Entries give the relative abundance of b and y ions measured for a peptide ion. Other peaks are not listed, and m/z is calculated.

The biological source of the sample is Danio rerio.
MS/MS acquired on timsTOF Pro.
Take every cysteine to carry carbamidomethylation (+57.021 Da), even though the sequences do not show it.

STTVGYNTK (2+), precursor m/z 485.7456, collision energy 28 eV
248.160 652 y_2
290.135 405 b_3
362.203 611 y_3
446.225 388 b_5
525.267 999 y_4
582.288 91 y_5
681.357 677 y_6
782.404 413 y_7

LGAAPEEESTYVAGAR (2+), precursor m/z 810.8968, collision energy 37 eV
242.150 298 b_3
246.156 86 y_2
303.178 480 y_3
313.187 999 b_4
374.215 643 y_4
410.240 192 b_5
473.283 884 y_5
539.282 403 b_6
636.346 500 y_6
668.325 509 b_7
737.394 413 y_7
797.368 269 b_8
824.426 672 y_8
884.400 327 b_9
953.469 500 y_9
985.447 96 b_10
1082.511 471 y_10
1148.511 86 b_11
1211.554 423 y_11
1308.607 567 y_12
1318.616 86 b_13
1375.638 211 b_14
1379.644 547 y_13

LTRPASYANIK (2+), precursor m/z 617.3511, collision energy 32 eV
260.197 152 y_2
371.240 233 b_3
374.240 282 y_3
445.277 315 y_4
468.293 60 b_4
539.330 342 b_5
608.340 304 y_5
626.362 434 b_6
695.372 130 y_6
766.409 147 y_7
789.425 614 b_7
860.462 440 b_8
863.462 434 y_8
974.505 999 b_9
1087.589 98 b_10

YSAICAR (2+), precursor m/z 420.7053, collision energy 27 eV
246.156 66 y_2
251.103 74 b_2
322.140 35 b_3
406.187 255 y_3
519.271 353 y_4
590.308 666 y_5
677.340 999 y_6